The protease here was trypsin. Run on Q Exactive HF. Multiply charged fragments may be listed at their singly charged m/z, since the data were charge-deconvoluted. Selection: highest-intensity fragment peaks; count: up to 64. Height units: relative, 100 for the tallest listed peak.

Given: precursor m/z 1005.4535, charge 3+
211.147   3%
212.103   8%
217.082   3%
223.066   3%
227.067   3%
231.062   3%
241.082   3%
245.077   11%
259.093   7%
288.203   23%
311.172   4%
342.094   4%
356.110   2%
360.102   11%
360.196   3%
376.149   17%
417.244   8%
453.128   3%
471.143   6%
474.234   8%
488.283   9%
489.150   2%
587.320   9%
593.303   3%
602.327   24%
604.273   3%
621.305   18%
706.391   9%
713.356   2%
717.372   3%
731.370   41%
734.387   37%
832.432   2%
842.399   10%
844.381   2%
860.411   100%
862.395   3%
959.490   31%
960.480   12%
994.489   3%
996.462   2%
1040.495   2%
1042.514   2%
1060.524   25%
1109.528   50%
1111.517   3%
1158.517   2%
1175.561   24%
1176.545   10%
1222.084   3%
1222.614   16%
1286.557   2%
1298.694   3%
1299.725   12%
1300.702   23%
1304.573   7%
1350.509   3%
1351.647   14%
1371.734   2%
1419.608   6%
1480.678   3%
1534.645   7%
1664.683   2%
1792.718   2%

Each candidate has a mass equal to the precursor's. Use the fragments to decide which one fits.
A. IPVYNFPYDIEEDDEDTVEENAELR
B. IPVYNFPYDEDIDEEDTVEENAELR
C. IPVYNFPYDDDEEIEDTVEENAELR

Candidate A: IPVYNFPYDIEEDDEDTVEENAELR. b and y ions that find a matching peak: 21 for A, 15 for B and 15 for C.

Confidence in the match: 0.99
Fragment assignments:
mz,ion
288.20,y2+
417.24,y3+
488.28,y4+
602.33,y5+
731.37,y6+
860.41,y7+
959.49,y8+
1060.52,y9+
1175.56,y10+
1304.57,y11+
1419.61,y12+
1534.65,y13+
1792.72,y15+
211.15,b2+
587.32,b5+
734.39,b6+
994.49,b8+
1109.53,b9+
1222.61,b10+
1351.65,b11+
1480.68,b12+
713.36,y6-H2O+
842.40,y7-H2O+
1042.51,y9-H2O+
1158.52,y10-NH3+
717.37,b6-NH3+
706.39,a6+
217.08,internal DT
227.07,internal ED-H2O
231.06,internal DD
241.08,internal EE-H2O
245.08,internal ED
259.09,internal EE
342.09,internal EDD-H2O
360.10,internal EDD
376.15,internal PYD
474.23,internal PVYN
621.31,internal PVYNF